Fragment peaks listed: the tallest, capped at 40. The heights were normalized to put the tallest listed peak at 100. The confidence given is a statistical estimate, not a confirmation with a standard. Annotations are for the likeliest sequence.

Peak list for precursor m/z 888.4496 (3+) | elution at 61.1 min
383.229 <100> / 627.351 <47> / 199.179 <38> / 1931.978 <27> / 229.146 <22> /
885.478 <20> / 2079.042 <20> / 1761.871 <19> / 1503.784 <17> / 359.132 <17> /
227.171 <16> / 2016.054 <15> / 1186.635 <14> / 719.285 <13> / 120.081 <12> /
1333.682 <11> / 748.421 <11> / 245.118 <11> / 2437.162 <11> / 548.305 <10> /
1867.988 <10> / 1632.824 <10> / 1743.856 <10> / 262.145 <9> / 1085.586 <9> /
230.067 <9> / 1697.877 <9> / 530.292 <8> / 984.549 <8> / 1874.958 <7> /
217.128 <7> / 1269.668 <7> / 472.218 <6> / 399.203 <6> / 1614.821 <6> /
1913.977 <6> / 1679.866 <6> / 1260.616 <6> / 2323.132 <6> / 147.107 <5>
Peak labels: nothing assigned
Top hit: no confident match

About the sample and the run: Enzymatic digestion was performed using trypsin.